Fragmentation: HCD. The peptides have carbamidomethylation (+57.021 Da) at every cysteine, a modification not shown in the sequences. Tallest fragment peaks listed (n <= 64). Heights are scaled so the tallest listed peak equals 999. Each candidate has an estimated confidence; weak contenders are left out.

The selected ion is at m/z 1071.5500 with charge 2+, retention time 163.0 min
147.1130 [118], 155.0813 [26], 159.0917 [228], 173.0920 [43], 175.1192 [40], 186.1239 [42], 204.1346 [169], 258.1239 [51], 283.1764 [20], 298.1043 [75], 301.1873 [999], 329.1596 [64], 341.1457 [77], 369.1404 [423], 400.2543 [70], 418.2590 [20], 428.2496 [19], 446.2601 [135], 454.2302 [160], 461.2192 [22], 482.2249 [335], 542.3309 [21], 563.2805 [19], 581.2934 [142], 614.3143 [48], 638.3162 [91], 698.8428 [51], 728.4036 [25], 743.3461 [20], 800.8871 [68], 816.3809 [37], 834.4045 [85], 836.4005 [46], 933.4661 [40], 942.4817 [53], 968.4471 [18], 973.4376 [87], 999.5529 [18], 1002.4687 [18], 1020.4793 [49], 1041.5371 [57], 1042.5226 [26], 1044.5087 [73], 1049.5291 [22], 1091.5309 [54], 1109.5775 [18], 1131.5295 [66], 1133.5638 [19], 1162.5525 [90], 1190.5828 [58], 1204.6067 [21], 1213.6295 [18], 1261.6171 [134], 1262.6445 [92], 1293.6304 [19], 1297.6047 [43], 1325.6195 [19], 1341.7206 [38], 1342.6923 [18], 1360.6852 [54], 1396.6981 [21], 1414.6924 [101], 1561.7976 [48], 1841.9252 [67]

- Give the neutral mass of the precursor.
  2141.085 Da. Working: subtract the proton mass 1.00728 from the m/z, then multiply by 2.

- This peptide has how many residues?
  Residue count: 21.

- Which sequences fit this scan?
  1. (pyro)-QDAAIVGYKDSPSVWAAVPGK 0.99

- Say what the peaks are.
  {"147.1130": "y_1", "155.0813": "internal-PG", "159.0917": "immonium W", "186.1239": "y_2-H2O", "204.1346": "y_2", "258.1239": "internal-WA", "283.1764": "y_3-H2O", "298.1043": "b_3", "301.1873": "y_3", "329.1596": "internal-WAA", "341.1457": "a_4", "369.1404": "b_4", "400.2543": "y_4", "454.2302": "a_5", "482.2249": "b_5", "542.3309": "y_6", "563.2805": "b_6-H2O", "581.2934": "b_6", "638.3162": "b_7", "698.8428": "b_14-H2O²⁺", "728.4036": "y_7", "800.8871": "b_15²⁺", "836.4005": "b_16²⁺", "1044.5087": "b_10", "1131.5295": "b_11", "1213.6295": "y_12", "1297.6047": "b_13-H2O", "1341.7206": "y_13", "1414.6924": "b_14", "1561.7976": "y_15", "1841.9252": "b_18"}

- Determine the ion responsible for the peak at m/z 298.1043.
  m/z 298.1043 is due to b_3, that is, the first 3 residues (QDA), charge 1+.

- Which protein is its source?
  Profilin-1 (PFN1, P07737), residues 18 to 38.

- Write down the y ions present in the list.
  y1, y2, y3, y4, y6, y7, y12, y13 and y15.